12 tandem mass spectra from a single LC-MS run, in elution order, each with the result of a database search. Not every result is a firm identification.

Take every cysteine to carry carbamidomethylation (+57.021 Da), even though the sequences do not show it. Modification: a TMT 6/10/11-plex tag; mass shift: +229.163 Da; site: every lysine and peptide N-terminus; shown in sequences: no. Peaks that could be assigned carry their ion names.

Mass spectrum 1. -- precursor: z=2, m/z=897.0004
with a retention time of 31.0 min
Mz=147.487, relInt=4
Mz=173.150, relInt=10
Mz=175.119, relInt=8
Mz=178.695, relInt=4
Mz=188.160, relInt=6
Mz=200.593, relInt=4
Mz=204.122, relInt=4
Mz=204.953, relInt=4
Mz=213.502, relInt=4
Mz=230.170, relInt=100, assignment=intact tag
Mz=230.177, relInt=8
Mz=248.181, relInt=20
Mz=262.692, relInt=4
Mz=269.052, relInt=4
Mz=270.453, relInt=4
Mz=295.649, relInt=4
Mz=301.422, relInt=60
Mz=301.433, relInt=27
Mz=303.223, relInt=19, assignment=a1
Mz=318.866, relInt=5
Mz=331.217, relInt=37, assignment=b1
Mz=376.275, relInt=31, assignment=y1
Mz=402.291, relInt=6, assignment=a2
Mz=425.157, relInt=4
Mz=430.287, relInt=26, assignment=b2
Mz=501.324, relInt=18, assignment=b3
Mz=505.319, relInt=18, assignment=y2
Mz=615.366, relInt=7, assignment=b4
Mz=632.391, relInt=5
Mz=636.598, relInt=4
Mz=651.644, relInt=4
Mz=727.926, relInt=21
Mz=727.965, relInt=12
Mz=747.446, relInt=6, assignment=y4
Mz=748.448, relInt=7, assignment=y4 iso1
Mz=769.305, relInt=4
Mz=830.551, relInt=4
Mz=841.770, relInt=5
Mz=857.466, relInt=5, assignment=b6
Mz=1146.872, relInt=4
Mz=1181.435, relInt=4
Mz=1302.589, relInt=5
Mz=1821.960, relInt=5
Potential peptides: {"TVANQNSTLEEK selected as M+1": 0.99}
Modified residues: only the fixed ones | Cleavages seen: 8 of 11 | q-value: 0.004

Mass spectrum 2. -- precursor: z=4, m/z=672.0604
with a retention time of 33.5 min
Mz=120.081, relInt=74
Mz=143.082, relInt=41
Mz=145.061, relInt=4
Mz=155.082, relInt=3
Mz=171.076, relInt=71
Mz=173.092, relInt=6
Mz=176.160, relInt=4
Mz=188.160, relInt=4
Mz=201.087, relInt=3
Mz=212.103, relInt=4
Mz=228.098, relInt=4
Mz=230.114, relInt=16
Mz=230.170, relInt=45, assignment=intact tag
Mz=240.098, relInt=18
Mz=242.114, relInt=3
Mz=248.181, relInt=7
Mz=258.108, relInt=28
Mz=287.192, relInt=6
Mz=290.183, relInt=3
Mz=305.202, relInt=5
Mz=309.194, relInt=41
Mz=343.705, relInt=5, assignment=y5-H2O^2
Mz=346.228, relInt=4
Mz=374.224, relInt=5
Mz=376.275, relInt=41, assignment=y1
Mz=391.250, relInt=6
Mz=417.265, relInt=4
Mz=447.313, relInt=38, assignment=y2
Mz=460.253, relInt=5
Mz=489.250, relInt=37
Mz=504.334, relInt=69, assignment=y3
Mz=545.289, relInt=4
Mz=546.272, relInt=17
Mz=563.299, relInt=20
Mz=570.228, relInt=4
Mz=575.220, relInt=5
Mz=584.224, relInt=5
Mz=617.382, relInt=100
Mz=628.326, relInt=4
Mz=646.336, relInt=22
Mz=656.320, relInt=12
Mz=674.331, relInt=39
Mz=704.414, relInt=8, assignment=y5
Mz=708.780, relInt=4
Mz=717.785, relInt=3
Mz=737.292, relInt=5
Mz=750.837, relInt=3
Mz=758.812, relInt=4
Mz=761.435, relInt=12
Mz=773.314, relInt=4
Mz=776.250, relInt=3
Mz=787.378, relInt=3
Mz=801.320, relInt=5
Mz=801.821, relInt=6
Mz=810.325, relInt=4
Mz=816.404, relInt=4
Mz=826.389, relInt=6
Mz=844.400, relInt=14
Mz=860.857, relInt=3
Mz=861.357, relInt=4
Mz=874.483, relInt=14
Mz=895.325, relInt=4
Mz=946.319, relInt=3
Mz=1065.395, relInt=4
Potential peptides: {"VEDQSAWPSM[Oxidation]DDDEEEAGAK selected as M+2": 0.20, "VEDQSAW[Oxidation]PSMDDDEEEAGAK selected as M+2": 0.10, "VEDQSAWP[Oxidation]SMDDDEEEAGAK selected as M+2": 0.05, "something unlisted": 0.65}
The doubt is over which residue is modified.

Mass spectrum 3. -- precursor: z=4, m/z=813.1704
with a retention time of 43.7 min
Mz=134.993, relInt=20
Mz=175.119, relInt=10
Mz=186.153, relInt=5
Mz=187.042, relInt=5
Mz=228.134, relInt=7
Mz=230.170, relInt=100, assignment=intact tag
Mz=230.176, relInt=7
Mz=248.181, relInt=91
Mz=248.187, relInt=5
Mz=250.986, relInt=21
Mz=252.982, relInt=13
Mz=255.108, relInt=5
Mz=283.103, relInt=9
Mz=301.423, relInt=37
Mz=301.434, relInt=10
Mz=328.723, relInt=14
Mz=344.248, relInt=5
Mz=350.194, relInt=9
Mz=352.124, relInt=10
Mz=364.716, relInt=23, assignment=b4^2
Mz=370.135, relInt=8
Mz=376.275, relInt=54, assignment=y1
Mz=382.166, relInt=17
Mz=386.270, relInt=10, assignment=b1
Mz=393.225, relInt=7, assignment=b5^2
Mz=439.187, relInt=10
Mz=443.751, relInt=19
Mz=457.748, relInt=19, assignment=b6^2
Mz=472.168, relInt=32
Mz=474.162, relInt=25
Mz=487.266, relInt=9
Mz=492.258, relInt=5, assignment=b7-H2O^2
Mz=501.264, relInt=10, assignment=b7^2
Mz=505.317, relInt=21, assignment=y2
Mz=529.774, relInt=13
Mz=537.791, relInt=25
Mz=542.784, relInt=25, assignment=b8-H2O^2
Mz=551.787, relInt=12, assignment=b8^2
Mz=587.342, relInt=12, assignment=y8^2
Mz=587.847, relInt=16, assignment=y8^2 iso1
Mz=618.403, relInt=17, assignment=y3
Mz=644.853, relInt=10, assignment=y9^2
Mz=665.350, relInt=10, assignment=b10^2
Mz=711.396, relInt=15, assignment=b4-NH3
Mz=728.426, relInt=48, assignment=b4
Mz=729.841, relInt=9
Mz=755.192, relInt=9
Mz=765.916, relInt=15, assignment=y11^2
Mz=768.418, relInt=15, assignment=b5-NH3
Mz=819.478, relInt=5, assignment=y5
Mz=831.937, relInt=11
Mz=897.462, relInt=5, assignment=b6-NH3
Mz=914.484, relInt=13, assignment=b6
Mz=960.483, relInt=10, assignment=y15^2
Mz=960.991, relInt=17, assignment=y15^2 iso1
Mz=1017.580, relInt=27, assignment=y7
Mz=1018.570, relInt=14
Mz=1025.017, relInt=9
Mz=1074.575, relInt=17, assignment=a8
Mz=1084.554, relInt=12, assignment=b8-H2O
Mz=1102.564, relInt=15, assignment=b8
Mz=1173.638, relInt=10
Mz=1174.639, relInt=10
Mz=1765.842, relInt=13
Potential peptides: {"RLNDGESTVQGNSMLEDRPTSNLEK selected as M+1": 0.85, "RLNDGESTVQGN[Deamidated]SMLEDRPTSNLEK": 0.10}
Either deamidation, or the instrument picked a heavier isotope.
Modified residues: only the fixed ones | Cleavages seen: 15 of 24 | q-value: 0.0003

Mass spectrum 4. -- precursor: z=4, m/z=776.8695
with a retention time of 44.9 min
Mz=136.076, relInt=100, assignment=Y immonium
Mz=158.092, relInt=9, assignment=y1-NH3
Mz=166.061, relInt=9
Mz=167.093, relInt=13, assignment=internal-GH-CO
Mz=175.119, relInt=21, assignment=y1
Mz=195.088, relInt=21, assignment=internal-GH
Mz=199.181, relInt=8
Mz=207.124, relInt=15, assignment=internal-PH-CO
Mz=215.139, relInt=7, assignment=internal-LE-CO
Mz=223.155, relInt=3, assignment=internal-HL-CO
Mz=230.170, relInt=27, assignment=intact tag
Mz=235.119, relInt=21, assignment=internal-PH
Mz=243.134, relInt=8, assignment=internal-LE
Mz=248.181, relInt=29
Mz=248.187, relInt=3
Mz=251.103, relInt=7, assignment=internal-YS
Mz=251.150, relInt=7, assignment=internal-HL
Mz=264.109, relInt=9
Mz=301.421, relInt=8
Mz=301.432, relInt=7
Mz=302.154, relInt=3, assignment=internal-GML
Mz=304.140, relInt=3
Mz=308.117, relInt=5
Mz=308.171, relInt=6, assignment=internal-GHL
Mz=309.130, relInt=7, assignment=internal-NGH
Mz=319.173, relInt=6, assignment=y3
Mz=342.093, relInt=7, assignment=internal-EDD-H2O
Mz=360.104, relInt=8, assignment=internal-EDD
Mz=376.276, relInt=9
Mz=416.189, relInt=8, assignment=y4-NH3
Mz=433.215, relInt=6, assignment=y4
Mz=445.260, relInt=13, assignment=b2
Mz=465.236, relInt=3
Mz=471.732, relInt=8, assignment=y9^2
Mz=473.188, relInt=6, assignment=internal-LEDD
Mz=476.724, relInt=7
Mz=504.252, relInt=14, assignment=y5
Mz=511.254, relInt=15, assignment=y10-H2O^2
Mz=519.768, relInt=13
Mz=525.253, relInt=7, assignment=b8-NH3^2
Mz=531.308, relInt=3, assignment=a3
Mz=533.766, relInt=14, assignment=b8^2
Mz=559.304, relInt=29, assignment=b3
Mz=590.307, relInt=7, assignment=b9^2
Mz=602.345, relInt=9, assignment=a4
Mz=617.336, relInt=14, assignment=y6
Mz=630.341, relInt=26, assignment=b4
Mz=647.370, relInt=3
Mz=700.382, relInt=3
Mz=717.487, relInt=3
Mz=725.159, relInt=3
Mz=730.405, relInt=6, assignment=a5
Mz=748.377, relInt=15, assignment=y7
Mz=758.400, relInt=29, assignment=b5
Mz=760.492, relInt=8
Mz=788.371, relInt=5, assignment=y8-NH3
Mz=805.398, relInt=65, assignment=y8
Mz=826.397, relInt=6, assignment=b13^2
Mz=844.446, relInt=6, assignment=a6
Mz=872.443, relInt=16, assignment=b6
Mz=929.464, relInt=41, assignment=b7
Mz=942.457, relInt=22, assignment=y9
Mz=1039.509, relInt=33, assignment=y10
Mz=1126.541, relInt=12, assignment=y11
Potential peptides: {"TNNAQNGHLLEDDYYSPHGMLANGSR selected as M+1": 0.99}
Modified residues: only the fixed ones | Cleavages seen: 19 of 25 | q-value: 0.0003

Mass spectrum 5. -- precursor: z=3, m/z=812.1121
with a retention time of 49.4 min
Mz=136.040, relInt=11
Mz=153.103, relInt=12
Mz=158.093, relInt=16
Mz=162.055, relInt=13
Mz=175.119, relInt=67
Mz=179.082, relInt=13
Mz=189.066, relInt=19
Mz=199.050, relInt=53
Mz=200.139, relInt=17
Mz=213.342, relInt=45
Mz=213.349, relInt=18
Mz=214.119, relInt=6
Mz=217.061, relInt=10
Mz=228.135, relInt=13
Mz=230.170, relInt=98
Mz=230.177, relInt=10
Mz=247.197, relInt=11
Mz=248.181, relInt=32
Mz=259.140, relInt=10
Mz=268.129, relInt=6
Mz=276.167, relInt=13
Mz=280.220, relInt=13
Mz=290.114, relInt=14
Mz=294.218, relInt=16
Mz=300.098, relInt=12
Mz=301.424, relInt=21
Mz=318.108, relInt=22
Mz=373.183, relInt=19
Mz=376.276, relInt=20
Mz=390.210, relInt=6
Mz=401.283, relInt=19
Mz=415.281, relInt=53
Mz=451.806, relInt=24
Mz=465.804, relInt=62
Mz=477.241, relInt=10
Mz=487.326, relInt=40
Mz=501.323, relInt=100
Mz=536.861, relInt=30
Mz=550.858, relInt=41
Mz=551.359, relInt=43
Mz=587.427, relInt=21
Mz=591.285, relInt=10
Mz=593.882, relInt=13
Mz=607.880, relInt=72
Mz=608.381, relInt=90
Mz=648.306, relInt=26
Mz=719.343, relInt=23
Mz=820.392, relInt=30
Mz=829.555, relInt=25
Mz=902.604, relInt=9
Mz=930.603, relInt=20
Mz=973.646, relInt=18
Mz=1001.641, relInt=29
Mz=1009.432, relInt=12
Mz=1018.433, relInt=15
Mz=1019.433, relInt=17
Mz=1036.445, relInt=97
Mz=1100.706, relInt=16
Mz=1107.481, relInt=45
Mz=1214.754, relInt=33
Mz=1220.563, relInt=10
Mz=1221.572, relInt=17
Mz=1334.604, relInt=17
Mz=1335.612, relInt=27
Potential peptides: no peptide assigned

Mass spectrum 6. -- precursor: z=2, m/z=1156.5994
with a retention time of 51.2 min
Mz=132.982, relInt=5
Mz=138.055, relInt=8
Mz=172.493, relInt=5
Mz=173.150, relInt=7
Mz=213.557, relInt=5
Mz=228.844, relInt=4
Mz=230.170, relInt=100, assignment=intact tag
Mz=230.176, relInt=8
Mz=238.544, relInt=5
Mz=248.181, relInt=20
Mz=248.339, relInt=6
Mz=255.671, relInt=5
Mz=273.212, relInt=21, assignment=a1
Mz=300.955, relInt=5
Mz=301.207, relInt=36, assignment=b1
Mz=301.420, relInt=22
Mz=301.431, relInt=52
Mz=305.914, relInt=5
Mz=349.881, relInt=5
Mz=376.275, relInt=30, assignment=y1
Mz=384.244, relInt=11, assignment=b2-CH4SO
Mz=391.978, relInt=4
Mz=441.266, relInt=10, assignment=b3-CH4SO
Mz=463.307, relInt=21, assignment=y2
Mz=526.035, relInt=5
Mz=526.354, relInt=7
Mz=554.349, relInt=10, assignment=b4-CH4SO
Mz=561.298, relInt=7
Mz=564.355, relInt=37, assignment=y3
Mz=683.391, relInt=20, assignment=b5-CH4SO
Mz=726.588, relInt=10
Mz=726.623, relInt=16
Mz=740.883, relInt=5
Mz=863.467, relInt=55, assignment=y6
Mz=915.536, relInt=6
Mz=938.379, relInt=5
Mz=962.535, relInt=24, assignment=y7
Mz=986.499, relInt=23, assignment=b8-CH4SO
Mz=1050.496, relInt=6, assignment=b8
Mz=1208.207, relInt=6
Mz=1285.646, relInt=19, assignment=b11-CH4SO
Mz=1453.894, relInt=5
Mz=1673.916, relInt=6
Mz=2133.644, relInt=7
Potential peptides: {"AM[Oxidation]GIETSDIADVPSDTSK selected as M+1": 0.85, "something unlisted": 0.15}
Modified residues: oxidation on M2 | Cleavages seen: 7 of 17 | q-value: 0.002

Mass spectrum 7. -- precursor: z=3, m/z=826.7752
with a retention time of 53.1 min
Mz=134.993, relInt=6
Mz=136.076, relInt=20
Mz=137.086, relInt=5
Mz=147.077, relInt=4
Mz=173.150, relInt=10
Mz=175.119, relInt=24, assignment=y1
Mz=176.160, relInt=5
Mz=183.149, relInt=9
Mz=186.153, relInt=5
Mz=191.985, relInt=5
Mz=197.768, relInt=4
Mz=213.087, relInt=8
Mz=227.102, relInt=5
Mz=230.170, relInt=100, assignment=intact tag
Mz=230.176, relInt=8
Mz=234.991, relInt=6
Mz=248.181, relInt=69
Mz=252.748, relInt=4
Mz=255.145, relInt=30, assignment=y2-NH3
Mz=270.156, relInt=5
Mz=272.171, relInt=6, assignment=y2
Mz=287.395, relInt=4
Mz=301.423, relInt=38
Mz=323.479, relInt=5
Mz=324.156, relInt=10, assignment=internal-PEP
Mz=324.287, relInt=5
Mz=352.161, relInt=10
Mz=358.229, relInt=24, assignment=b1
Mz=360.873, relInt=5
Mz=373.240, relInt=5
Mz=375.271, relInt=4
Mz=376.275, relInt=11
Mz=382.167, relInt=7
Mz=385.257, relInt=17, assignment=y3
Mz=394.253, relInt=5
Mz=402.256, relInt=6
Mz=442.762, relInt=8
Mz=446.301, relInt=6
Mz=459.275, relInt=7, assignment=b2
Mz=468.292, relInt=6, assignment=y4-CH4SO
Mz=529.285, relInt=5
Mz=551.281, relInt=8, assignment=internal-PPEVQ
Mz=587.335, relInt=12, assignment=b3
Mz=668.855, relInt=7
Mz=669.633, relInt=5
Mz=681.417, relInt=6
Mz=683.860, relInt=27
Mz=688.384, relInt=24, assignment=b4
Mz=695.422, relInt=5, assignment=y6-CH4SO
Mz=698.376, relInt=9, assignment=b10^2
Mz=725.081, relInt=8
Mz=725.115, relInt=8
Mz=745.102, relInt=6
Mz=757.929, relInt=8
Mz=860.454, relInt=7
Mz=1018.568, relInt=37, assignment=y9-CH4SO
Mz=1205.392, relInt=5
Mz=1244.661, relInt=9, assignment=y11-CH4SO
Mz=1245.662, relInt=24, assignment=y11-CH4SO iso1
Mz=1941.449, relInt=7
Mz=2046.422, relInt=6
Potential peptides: {"QTQTPDRLPEPPEVQM[Oxidation]LPR selected as M+1": 0.50, "QTQTPDRLPEP[Oxidation]PEVQMLPR selected as M+1": 0.20, "QTQTPDRLPEPP[Oxidation]EVQMLPR selected as M+1": 0.15, "something unlisted": 0.15}
The doubt is over which residue is modified.

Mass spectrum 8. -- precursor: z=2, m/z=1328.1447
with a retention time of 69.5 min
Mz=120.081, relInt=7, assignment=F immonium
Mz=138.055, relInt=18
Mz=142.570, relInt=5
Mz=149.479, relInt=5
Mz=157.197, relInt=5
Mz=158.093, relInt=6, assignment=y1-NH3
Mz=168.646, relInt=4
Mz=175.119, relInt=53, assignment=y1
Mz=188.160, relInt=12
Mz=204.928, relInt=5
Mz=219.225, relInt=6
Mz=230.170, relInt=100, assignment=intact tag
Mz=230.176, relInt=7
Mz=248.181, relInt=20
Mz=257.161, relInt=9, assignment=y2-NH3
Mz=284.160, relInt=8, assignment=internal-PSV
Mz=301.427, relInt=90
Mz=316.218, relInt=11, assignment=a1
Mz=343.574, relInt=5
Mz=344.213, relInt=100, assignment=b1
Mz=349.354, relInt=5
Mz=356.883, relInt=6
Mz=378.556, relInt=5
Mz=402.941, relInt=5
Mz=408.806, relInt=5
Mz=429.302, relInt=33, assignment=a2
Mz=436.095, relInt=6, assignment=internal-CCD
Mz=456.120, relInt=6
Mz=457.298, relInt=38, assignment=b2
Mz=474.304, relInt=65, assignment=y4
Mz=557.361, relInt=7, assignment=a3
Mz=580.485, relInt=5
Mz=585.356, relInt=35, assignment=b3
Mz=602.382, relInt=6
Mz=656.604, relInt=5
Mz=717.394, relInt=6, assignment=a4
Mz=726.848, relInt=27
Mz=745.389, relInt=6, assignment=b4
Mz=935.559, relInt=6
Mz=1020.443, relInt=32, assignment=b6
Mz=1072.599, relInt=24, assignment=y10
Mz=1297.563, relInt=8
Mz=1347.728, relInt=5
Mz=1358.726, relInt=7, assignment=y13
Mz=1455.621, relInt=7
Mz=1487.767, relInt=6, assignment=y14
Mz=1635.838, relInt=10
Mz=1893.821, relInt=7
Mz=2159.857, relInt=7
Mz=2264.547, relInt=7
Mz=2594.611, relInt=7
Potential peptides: {"NIQCCDFESAQPSVISDTVVR selected as M+1": 0.99}
Modified residues: only the fixed ones | Cleavages seen: 10 of 20 | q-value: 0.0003

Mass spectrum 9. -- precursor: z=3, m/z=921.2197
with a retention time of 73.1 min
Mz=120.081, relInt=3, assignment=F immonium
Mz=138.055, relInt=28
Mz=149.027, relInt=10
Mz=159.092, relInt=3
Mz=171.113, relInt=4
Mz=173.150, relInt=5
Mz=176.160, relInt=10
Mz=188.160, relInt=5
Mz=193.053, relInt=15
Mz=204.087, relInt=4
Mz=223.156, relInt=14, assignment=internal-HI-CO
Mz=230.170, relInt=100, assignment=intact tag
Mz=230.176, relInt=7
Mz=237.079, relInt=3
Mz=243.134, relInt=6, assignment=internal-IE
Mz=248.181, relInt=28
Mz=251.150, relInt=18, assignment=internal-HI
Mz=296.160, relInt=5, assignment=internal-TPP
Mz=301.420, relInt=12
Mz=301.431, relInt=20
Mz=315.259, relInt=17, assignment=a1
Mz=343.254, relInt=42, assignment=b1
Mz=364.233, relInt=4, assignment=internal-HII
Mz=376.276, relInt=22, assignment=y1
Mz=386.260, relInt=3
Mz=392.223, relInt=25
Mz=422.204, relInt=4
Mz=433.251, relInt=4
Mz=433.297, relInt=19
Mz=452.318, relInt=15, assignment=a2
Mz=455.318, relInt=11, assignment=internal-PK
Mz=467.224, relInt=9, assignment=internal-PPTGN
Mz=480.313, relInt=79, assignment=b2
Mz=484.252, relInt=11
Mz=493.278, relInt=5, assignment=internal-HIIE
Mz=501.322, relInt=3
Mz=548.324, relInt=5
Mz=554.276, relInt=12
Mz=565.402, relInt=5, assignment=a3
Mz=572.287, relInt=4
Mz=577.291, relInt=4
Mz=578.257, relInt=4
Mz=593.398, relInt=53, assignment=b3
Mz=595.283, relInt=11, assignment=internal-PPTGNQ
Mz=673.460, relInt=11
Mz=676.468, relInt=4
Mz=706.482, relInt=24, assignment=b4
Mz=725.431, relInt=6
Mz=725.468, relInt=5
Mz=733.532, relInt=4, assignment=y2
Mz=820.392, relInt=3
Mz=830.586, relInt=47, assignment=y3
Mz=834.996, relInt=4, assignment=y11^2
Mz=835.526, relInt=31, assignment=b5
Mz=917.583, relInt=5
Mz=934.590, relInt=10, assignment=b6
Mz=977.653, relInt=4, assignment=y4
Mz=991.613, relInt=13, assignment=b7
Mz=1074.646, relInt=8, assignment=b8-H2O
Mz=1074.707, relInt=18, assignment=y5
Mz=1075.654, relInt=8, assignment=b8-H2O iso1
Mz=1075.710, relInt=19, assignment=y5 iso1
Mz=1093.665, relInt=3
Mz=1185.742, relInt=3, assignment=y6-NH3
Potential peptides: {"LHIIEVGTPPTGNQPFPKK selected as M+1": 0.99}
Modified residues: only the fixed ones | Cleavages seen: 13 of 18 | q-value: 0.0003

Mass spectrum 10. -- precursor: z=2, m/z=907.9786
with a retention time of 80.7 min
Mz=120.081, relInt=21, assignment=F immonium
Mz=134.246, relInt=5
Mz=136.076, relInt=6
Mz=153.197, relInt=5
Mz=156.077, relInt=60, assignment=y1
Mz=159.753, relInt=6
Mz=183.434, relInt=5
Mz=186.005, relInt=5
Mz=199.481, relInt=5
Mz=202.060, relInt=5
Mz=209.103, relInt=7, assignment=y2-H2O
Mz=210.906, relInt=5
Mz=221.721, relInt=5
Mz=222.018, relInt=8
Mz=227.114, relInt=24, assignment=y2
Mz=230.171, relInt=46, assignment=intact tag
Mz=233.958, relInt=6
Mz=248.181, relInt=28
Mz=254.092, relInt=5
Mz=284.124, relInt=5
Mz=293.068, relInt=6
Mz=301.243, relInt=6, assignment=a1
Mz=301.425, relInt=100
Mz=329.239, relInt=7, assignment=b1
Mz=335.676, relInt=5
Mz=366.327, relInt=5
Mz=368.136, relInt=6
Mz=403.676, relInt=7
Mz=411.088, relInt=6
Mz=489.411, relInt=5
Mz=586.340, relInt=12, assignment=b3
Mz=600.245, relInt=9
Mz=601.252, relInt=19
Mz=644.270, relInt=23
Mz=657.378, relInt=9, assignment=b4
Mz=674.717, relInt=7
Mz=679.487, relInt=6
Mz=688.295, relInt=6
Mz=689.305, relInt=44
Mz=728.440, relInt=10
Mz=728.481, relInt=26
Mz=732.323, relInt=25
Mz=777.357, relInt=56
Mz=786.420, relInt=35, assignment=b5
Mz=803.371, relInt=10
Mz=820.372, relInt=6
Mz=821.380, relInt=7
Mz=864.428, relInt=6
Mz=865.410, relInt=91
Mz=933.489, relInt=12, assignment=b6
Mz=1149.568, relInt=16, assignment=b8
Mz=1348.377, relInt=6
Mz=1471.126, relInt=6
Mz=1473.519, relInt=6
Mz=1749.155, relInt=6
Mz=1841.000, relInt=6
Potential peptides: {"VEQAEFSELNLVAH": 0.99}
Modified residues: only the fixed ones | Precursor error: +0.7 ppm | Cleavages seen: 8 of 13 | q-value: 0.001 | Cleavage: one end was not made by the enzyme

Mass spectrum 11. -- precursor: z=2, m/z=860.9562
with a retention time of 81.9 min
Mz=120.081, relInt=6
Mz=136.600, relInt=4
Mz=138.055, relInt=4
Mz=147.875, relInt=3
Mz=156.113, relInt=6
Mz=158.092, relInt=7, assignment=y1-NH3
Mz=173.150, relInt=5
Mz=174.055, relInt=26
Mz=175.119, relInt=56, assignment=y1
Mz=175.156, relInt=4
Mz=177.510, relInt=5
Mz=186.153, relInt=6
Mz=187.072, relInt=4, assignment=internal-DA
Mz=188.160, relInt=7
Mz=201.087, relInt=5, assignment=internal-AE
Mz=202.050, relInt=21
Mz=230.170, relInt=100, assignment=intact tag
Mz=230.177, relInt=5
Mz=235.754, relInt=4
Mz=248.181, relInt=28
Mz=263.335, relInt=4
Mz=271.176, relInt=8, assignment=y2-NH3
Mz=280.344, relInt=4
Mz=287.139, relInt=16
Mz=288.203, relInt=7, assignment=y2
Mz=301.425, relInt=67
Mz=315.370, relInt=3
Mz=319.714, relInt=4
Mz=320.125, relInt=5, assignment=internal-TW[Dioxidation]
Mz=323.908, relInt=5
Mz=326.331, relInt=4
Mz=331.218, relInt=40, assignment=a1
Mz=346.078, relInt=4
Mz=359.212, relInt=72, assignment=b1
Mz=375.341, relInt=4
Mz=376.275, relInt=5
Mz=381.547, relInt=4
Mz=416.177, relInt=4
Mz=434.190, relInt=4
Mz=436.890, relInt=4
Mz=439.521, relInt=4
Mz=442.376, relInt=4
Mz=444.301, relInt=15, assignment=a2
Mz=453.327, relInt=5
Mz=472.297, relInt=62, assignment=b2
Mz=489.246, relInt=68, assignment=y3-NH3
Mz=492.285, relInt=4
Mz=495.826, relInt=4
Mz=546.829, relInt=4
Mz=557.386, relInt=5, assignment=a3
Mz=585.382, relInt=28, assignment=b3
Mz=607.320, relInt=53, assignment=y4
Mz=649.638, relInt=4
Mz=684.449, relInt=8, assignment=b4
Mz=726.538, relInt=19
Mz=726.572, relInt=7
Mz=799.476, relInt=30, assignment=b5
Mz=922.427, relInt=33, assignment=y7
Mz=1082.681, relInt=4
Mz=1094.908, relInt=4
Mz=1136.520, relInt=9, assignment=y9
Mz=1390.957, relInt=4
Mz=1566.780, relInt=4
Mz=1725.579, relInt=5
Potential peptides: {"ELIVDAEDTW[Dioxidation]IR": 0.90}
Modified residues: dioxidation on W10 | Precursor error: +5.6 ppm | Cleavages seen: 8 of 11 | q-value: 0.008

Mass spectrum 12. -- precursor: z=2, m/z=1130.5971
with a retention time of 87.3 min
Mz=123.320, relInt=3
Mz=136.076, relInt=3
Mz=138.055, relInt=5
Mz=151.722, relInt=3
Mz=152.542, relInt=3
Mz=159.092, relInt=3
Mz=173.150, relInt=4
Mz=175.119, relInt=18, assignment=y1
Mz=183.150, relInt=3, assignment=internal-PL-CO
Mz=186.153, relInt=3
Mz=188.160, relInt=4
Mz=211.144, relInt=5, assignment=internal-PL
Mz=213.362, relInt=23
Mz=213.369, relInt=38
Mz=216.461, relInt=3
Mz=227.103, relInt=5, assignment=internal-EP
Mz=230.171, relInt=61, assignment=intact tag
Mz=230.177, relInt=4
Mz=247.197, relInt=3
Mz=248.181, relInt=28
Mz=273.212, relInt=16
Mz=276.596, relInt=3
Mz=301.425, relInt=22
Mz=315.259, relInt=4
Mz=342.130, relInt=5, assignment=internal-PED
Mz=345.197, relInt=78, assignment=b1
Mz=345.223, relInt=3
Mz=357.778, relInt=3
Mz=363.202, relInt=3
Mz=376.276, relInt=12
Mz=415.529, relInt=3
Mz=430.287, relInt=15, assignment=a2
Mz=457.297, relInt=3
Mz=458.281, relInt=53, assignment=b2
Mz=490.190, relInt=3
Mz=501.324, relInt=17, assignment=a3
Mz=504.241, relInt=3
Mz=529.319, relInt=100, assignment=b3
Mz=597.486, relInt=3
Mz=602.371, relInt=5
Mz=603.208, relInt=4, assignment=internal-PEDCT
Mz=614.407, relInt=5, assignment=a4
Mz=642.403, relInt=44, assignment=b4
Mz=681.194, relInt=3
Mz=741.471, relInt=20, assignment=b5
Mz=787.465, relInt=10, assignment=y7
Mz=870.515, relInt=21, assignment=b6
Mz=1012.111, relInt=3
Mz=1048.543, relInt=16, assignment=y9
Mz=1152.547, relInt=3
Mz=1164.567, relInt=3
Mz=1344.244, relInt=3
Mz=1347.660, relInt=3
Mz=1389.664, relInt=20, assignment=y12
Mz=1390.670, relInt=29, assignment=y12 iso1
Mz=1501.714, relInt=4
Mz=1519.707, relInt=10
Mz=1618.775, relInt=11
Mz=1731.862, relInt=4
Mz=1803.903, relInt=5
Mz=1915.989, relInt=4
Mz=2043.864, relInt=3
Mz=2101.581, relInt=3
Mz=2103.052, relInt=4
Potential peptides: {"DLAIVEPEDCTPLSTITR selected as M+1": 0.99}
Modified residues: only the fixed ones | Cleavages seen: 9 of 17 | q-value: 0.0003

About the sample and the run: Source species: Mus musculus. Insoluble proteome of hippocampus from 12-month-old wild-type and N40K transgenic mice (splicing-related Alzheimer's disease model) was profiled to find protein changes in insoluble fractions. Samples were TMT-multiplexed and fractionated by basic pH reverse-phase chromatography before LC-MS/MS. Hippocampus extracted with RIPA; insoluble pellet in 8 M urea/2% SDS, in-gel digestion, TMT labeling, basic pH RP-HPLC into 80 fractions, 2.5 h C18 nanoLC gradient, Q Exactive HF data-dependent MS/MS. The sample: run type: fraction series; material: hippocampus; time: 12 months of age; extract: RIPA-insoluble fraction (8 M urea, 2% SDS); tmt mix: wild type and N40K transgenic; fraction: 33. The proteins were cleaved with trypsin. Instrument: Q Exactive HF, HCD.